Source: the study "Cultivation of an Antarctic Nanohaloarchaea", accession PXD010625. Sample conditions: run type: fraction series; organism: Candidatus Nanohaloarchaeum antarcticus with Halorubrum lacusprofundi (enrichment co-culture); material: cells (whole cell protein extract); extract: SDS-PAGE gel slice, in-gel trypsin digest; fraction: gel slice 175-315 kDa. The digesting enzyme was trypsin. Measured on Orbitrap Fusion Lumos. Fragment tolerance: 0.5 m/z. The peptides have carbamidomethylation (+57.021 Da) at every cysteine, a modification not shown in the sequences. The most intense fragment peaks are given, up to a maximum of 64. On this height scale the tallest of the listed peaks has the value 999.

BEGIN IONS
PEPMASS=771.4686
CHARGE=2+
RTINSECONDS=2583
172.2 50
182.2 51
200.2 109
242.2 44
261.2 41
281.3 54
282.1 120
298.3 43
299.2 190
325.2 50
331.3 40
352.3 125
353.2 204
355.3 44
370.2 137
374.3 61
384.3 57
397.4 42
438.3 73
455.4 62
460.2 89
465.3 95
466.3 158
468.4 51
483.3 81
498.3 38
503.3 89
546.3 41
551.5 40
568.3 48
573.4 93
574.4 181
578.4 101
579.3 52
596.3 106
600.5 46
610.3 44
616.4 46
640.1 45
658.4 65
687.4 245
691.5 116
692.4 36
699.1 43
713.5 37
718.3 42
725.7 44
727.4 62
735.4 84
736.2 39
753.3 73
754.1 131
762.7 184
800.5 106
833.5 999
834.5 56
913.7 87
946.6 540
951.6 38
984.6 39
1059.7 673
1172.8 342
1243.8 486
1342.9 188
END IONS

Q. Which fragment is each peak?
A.
ion	m/z
y3 +ALK	331.3
y4 +E	460.2
y5 +I	573.4
y7 +PY	833.5
y8 +I	946.6
y9 +L	1059.7
y10 +I	1172.8
y11 +A	1243.8
y12 +V	1342.9
b2 +QA	200.2
b3 +V	299.2
b4 +A	370.2
b5 +I	483.3
b6 +L	596.3
y2-H2O	242.2
b2-H2O	182.2
b3-H2O	281.3
b3-NH3	282.1
b4-H2O	352.3
b4-NH3	353.2
b5-H2O	465.3
b5-NH3	466.3
b6-H2O	578.4
b7-H2O	691.5
b9-H2O	951.6
a2	172.2
a5	455.4
a6	568.3
p-H2O^2	762.7
y7 iso1	834.5

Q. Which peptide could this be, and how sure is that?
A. QAVAILIPYIEALK (0.99)

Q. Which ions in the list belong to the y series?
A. y3, y4, y5, y7, y8, y9, y10, y11 and y12.

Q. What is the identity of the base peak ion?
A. The peak at m/z 833.5 is the ion y7, which here means the last 7 residues (PYIEALK), charge 1+.

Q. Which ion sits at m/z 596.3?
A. m/z 596.3, ion b6, the first 6 residues (QAVAIL), charge 1+.

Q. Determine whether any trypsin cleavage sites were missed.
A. None were missed.